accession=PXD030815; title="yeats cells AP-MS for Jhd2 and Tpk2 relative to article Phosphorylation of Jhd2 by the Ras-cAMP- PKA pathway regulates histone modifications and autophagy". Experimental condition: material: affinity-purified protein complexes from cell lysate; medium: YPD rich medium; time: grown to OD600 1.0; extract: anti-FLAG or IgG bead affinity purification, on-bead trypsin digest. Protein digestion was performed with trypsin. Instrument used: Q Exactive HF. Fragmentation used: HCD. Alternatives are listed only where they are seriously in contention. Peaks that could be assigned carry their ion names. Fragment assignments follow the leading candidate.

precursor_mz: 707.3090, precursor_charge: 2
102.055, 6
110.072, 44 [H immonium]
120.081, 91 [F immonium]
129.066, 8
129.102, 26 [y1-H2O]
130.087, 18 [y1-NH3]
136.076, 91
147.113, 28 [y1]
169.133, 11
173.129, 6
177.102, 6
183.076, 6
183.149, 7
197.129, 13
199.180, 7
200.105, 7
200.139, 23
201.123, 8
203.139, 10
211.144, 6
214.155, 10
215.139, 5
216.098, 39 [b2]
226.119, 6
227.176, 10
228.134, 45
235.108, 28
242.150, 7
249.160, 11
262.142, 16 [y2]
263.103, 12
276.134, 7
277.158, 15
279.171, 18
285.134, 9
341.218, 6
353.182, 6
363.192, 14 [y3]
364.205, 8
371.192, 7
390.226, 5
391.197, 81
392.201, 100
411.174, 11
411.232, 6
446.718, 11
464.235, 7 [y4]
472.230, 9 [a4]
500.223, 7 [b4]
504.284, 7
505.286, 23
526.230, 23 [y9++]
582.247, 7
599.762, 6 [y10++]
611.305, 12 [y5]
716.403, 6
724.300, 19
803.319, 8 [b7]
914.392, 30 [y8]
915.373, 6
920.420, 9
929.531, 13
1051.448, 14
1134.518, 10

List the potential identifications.
TNFHGMDFTTDK [secure]

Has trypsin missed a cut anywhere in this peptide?
Missed sites: 0.